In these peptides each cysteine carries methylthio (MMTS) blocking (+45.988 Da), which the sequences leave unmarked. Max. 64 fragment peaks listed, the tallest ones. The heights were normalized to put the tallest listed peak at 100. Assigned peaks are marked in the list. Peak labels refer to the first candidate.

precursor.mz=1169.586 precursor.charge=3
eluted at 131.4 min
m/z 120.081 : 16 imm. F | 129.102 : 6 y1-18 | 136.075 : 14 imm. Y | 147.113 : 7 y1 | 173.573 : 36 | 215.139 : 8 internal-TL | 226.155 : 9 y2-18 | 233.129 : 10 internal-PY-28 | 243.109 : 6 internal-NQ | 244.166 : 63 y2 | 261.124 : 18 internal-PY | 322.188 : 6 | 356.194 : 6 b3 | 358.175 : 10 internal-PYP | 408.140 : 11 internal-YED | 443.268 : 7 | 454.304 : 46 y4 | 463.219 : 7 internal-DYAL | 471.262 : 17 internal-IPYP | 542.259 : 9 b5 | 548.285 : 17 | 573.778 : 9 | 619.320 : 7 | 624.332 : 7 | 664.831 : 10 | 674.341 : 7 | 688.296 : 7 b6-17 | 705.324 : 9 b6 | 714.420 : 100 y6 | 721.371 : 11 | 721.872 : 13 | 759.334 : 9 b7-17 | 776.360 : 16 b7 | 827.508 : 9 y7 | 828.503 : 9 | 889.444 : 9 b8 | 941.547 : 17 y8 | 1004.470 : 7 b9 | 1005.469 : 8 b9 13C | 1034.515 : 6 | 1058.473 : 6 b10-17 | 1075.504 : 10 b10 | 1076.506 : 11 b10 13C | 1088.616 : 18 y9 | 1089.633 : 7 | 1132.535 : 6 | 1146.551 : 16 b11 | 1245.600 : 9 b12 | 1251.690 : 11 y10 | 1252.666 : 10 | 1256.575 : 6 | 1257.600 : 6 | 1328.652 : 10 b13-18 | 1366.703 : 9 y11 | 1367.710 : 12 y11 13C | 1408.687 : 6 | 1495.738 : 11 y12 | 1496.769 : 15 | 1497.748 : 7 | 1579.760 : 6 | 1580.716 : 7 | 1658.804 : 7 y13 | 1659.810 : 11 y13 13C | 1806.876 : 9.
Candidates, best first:
#1 INQADYALDAAVTLLEFYEDYFNIPYPLPK (near certain)
Intensity explained: 72% | Cleavages seen: 20 of 29 | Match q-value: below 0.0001

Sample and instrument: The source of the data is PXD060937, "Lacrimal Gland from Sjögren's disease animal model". The biological source of the sample is Mus musculus. Conditions of this sample: material: lacrimal gland; strain: NOR/LtJ (NOD-derived); health: Sjögren's disease model (dry eye); time: 38 weeks of age; extract: urea lysate, S-Trap tryptic digest. The sample was digested using trypsin. Instrument: Orbitrap Fusion ETD, HCD.